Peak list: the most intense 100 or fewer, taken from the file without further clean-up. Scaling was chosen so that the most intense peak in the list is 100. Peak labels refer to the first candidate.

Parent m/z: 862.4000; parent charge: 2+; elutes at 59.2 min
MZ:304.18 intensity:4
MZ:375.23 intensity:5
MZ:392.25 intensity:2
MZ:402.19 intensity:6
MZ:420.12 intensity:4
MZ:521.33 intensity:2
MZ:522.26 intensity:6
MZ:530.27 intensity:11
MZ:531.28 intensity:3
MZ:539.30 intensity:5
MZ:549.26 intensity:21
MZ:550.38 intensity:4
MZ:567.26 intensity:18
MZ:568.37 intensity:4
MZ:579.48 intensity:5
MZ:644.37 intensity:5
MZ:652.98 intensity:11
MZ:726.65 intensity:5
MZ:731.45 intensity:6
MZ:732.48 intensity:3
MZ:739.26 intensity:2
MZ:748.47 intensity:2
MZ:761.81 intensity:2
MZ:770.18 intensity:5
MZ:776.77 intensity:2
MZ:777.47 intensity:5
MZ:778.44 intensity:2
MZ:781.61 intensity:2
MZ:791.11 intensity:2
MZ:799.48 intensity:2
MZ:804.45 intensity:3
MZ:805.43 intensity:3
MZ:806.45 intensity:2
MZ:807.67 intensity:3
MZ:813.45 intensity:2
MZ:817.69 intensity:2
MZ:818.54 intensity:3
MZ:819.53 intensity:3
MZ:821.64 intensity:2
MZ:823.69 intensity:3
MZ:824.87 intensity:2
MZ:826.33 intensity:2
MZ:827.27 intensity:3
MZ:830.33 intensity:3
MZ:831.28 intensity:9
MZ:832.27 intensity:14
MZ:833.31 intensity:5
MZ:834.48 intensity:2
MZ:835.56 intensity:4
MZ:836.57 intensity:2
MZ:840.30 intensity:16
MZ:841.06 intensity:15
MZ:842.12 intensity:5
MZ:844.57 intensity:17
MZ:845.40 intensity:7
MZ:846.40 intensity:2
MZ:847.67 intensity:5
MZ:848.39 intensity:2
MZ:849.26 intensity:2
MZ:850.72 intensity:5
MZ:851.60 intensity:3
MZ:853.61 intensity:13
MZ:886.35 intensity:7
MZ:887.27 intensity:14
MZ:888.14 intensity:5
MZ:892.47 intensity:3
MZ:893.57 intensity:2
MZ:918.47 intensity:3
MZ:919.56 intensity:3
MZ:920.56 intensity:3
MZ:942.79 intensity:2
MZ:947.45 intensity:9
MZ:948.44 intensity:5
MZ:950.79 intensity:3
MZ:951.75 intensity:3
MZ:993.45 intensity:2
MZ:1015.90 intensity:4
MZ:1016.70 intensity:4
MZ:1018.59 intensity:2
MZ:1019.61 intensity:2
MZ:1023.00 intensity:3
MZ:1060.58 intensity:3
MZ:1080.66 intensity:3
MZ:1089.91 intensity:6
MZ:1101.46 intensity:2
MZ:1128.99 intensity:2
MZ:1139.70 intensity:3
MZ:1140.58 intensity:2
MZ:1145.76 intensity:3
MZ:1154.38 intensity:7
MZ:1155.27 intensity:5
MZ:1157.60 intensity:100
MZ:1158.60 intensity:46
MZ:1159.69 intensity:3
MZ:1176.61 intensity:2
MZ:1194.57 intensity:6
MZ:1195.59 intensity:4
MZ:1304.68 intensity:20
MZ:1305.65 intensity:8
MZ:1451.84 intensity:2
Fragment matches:
304.18  y2+
530.27  y4+
644.37  y5+
731.45  y6+
832.27  y7+
947.45  y8+
1060.58  y9+
1157.60  y10+
1304.68  y11+
652.98  y11++
420.12  b5+
567.26  b6+
777.47  b8+
892.47  b9+
993.45  b10+
1080.66  b11+
1194.57  b12+
402.19  b5-H2O+
549.26  b6-H2O+
1176.61  b12-H2O+
392.25  a5+
539.30  a6+
853.61  p-H2O++
531.28  y4+ isotope
550.38  b6-H2O+ isotope
568.37  b6+ isotope
732.48  y6+ isotope
778.44  b8+ isotope
833.31  y7+ isotope
893.57  b9+ isotope
948.44  y8+ isotope
1158.60  y10+ isotope
1195.59  b12+ isotope
1305.65  y11+ isotope
Rank 1: SGGAFFPIDTSNPEER
Chance of being right: 0.99
PTMs: none
Molecular formula: C75H110N20O27
Calculated mass: 1722.7849 Da
Explained intensity: 57%
Cleavages seen: 9 of 15
Neutral mass: 1722.785 Da
Residues whose order the peaks leave open: S1-F5, P13-E14, E15-R16

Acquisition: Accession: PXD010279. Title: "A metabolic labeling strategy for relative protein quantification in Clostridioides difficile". The sample is from Clostridioides difficile 630. The sample: strain: 630Δerm; material: cells; extract: cytosolic protein fraction; medium: brain heart infusion (BHI) complex medium; time: early stationary phase; internal standard: 15N-labelled cells grown on 15N-CDCM. Digest: trypsin. Fragmentation was carried out by CID, with LTQ Orbitrap Velos as the instrument. MS2 resolution: low (0.5 m/z tolerance).